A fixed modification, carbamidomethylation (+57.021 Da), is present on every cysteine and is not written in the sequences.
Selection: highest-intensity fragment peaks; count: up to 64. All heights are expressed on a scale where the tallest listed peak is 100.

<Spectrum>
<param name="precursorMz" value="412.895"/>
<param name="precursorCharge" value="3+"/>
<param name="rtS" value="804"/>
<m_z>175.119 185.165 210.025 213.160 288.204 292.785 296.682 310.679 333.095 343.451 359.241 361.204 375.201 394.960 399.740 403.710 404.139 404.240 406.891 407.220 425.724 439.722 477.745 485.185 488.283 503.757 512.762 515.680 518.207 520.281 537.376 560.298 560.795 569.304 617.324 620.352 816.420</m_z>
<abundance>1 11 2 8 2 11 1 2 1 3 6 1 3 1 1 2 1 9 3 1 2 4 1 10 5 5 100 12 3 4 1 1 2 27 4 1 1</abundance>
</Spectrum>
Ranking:
  VLAHAQEEAIR | 0.99
Monoisotopic mass: 1235.6622 Da | Explained intensity: 74% | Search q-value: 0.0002 | Species: Staphylococcus aureus | Measured neutral mass: 1235.663 Da
Peak annotations: y1 at 175.119; a2 at 185.165; b2 at 213.160; y2 at 288.204; b6++ at 310.679; y3 at 359.241; b7++ at 375.201; parent-H2O+++ at 406.891; parent-NH3+++ at 407.220; b8++ at 439.722; y4 at 488.283; y9-H2O++ at 503.757; y9++ at 512.762; y10-H2O++ at 560.298; y10-NH3++ at 560.795; y10++ at 569.304; y5 at 617.324; b6 at 620.352; y7 at 816.420

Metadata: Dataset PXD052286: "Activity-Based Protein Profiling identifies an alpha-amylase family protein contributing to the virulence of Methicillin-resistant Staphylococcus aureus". Species of origin: Staphylococcus aureus. Activity-based protein profiling was used to find active retaining glycosidases in methicillin-resistant Staphylococcus aureus as possible drug targets. Live USA300 JE2 cells were labelled with a cocktail of three biotinylated glycosidase probes or with DMSO vehicle, in three biological replicates, and the probe-bound proteins were enriched on streptavidin and identified by LC-MS/MS. Candidate enzymes were then tested by CRISPRi silencing for growth, biofilm formation and virulence. Proteolytic enzyme: trypsin. MS2 spectra: CID, acquired on LTQ Orbitrap.